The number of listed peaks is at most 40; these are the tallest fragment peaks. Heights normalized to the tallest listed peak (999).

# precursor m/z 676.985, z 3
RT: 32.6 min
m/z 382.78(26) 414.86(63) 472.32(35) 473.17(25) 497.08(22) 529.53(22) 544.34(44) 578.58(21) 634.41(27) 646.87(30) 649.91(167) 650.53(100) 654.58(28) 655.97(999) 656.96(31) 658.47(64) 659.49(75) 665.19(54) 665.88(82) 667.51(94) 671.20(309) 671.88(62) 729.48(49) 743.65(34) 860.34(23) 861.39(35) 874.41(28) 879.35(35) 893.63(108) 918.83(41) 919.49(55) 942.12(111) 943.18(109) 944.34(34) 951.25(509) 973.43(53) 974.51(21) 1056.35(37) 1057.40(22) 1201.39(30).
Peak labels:
m/z 472.32: y7++
m/z 1056.35: y8 +I
m/z 729.48: y12++
m/z 893.63: y16++
m/z 951.25: y17++ +D
m/z 874.41: b9
m/z 973.43: b10 +V
m/z 1201.39: b12 +ID
m/z 860.34: b16++
m/z 665.88: b13-H2O++
m/z 942.12: b17++ or y17-H2O++
m/z 671.20: parent-H2O+++
m/z 974.51: b10 isotope
m/z 1057.40: y8 isotope
Proposed peptides:
1. KDGGTLTSNVIDM(+15.99)HSM(+15.99)YK - very strong
Formula: C84H137N23O31S2
Cleavages seen: 8 of 17
Protein match: Putative endopeptidase (SAMN02745229_03745, A0A1M6EM26)
Species: Butyrivibrio fibrisolvens
Precursor neutral mass: 2027.933 Da
Residues the ladder does not order: G3-L6, T7-N9, M13-M16, Y17-K18

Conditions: The sample: medium: YCFA medium. Proteins were proteolysed with trypsin. The experiment used CID for fragmentation. Low-resolution MS/MS; allow 0.5 m/z on fragment masses.